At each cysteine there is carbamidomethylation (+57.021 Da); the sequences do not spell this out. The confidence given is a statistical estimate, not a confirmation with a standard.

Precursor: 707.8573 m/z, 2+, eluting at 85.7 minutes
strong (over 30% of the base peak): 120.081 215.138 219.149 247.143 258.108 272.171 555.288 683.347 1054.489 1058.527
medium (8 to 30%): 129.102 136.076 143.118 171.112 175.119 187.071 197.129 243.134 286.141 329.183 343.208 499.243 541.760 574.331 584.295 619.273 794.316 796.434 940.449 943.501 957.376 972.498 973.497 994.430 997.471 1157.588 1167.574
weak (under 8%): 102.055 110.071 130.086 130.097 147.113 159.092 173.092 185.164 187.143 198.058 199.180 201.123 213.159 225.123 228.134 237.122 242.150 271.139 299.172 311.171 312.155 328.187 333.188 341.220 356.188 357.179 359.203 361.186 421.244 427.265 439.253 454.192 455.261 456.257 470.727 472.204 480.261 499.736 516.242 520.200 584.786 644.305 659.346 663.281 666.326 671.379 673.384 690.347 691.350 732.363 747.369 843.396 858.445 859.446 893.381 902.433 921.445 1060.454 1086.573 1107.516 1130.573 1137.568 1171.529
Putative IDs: {"ADAVDFIQPDAPR": 0.90}
Mods: none
Formula: C62H95N17O21
Precursor mass error: +7.9 ppm
Intensity explained: 50%
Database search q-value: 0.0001
Peak labels:
| m/z | ion |
|---|---|
| 120.081 | immonium F |
| 143.118 | internal AV-CO |
| 171.112 | internal AV |
| 175.119 | y1 |
| 187.071 | b2 |
| 242.150 | internal IQ |
| 258.108 | b3 |
| 272.171 | y2 |
| 286.141 | internal DAV |
| 329.183 | a4 |
| 343.208 | y3 |
| 357.179 | b4 |
| 454.192 | b5-H2O |
| 472.204 | b5 |
| 555.288 | y5 |
| 619.273 | b6 |
| 666.326 | y6-NH3 |
| 683.347 | y6 |
| 732.363 | b7 |
| 796.434 | y7 |
| 843.396 | b8-NH3 |
| 940.449 | b9-NH3 |
| 943.501 | y8 |
| 1054.489 | b10-H2O |
| 1058.527 | y9 |
| 1157.588 | y10 |

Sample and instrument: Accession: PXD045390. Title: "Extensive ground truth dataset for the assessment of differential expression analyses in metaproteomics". Protease for the digest: trypsin. Spectra from Orbitrap Exploris 480, fragmentation method HCD.